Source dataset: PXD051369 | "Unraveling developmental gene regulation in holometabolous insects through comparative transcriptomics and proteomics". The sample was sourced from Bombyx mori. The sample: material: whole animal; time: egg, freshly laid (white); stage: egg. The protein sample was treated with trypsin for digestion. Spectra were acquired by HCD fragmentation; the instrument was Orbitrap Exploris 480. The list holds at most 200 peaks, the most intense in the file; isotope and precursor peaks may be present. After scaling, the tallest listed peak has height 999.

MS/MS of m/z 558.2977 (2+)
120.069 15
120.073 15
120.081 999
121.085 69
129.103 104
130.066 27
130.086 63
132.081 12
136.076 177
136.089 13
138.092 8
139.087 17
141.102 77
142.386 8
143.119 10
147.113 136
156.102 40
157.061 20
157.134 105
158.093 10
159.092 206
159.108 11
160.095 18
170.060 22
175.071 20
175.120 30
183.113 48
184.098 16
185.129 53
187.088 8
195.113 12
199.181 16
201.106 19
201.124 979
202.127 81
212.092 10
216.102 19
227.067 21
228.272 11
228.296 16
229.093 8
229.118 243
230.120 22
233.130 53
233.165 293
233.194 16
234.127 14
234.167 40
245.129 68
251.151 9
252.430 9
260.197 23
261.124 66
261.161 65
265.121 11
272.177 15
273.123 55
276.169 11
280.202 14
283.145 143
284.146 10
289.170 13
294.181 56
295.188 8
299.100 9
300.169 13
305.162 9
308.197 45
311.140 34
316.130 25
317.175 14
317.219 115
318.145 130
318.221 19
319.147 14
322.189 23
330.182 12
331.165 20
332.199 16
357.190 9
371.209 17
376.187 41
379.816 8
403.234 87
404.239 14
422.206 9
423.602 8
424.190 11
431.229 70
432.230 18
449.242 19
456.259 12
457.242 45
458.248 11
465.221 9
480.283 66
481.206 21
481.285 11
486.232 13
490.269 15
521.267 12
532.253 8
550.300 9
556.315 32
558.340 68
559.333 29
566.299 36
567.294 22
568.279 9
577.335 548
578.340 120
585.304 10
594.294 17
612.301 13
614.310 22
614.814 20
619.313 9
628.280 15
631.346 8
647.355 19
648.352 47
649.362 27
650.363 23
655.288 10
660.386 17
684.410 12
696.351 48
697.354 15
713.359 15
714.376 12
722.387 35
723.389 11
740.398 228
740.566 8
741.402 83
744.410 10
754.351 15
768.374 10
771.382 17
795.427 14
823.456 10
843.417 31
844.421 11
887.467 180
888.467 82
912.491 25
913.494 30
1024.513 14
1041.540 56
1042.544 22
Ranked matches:
1) DLFYPYGLK - strong
Precursor mass error: +9.8 ppm
Backbone bonds with an ion: 7 of 8
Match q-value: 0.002
Protein: acid phosphatase (101745576, A0A8R2AJB4)
Organism: Bombyx mori
Precursor neutral mass: 1114.581 Da
Peaks accounted for: imm. F (120.081) | a2 (201.124) | y5 (577.335) | b2 (229.118) | y6 (740.398) | y7 (887.467) | imm. Y (136.076) | int. FY-CO (283.145) | y1 (147.113) | int. PYG (318.145) | y5 M+1 (578.340) | y3 (317.219) | y1-H2O (129.103) | y6 M+1 (741.402) | y7 M+1 (888.467) | a2 M+1 (202.127) | int. PYGL (431.229) | imm. F M+1 (121.085) | int. YP (261.124) | y4 (480.283) | y1-NH3 (130.086) | int. YP-CO (233.130) | b3 (376.187) | int. FY (311.140) | y2 (260.197) | b2 M+1 (230.120) | int. YPYG (481.206) | y3 M+1 (318.221) | int. PYGL M+1 (432.230) | int. PYG M+1 (319.147) | y5++ (289.170) | y4 M+1 (481.285) | int. YPY (424.190) | int. FY-CO M+1 (284.146)
Apparently also in the isolation window: FIALWENNKVYFK (3+, m/z 557.97): b2 (261.161) | y2 (294.181) | b3 (332.199) | y3 (457.242) | y4 (556.315) | y5 (684.410) | y7 (912.491) | y8 (1041.540)